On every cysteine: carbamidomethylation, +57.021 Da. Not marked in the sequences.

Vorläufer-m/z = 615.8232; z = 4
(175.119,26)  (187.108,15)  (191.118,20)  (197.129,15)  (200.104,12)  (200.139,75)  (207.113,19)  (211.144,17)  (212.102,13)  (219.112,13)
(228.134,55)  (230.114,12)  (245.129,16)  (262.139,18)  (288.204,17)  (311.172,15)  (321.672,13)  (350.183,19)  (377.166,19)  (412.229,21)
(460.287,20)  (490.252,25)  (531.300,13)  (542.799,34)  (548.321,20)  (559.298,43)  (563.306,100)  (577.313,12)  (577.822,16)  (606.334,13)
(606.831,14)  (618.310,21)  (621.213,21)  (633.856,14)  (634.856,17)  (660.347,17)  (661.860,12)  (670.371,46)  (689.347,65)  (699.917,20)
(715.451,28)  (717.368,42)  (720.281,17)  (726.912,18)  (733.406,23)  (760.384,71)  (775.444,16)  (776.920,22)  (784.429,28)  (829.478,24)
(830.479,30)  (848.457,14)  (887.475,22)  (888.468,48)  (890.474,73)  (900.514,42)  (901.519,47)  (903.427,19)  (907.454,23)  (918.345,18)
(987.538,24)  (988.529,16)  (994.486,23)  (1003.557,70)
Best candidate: unidentified

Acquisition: Recorded for this sample: organism: Synechococcus; treatment: cyanophage infection. Proteolysis: trypsin. Mass spectrometer: Q Exactive. Fragmentation method: HCD.